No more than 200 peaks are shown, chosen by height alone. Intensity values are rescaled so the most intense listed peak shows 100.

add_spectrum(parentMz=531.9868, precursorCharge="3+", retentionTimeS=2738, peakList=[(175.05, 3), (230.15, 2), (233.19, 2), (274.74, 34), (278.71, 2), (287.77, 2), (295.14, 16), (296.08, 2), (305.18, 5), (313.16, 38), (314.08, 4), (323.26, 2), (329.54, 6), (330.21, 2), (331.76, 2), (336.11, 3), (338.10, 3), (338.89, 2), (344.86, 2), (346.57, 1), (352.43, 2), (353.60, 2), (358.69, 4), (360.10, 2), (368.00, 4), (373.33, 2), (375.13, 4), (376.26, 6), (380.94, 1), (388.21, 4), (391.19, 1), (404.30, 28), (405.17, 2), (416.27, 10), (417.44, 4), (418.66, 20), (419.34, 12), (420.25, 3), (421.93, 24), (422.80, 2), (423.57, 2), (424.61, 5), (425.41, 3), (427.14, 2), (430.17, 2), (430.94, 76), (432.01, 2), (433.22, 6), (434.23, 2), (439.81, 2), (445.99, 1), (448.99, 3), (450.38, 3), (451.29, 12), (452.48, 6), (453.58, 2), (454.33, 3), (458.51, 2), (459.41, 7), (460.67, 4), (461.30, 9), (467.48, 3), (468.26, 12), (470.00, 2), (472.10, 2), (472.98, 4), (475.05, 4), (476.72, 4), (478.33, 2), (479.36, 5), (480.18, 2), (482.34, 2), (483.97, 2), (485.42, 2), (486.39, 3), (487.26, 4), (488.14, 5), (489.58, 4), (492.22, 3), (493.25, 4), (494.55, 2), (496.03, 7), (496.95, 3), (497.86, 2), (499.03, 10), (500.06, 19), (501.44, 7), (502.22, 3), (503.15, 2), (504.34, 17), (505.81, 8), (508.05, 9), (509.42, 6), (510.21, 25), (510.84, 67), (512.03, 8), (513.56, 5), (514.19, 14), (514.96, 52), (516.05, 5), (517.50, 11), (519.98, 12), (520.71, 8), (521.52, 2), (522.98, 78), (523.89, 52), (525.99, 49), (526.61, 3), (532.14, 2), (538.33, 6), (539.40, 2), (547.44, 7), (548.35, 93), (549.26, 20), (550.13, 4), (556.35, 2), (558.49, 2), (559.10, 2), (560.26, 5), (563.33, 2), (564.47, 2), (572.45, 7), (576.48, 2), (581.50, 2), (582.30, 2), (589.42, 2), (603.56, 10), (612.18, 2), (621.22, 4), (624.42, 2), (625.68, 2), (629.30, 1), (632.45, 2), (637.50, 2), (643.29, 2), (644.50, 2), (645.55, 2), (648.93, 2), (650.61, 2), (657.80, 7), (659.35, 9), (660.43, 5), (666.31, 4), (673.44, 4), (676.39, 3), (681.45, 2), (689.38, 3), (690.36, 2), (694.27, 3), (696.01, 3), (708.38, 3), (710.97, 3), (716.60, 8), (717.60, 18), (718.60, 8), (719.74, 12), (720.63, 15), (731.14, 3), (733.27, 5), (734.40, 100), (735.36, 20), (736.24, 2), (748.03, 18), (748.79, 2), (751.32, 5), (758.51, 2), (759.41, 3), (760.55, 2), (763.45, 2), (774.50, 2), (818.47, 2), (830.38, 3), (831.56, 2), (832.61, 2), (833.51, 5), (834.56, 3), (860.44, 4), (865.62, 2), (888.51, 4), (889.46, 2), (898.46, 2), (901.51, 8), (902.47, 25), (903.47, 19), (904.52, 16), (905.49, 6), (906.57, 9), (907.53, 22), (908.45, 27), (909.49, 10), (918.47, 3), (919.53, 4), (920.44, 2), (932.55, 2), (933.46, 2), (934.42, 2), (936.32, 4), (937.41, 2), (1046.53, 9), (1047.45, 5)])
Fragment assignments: 274.74 is y2^2+, 376.26 is b1, 416.27 is b6^2+, 421.93 is y5-H2O^2+, 430.94 is y5^2+, 451.29 is y1, 514.96 is b8-H2O^2+, 525.99 is parent-H2O^3+, 548.35 is y2, 549.26 is y2 iso1, 659.35 is y3-NH3, 676.39 is y3, 734.40 is b5, 735.36 is b5 iso1, 860.44 is y5, 918.47 is b7, 1046.53 is b8, 1047.45 is b8 iso1
Match: [TMTpro]-ASGTLPSQPK[TMTpro]
How sure: very strong
PTMs: a TMTpro tag on the N-terminus and a TMTpro tag on K10
Elemental formula: C58[13C]14H122N14[15N]4O21
Precursor error: +0.2 ppm
Bonds covered: 6 of 9
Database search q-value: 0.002

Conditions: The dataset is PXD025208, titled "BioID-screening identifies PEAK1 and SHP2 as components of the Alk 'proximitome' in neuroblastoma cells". The biological material was derived from Homo sapiens. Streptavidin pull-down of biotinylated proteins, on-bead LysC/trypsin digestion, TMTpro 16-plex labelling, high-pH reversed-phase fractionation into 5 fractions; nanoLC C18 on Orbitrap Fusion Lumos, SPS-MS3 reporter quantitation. The proteins had been digested by trypsin. Run on Orbitrap Fusion Lumos, fragmented with CID. MS2 resolution: low (0.5 m/z tolerance).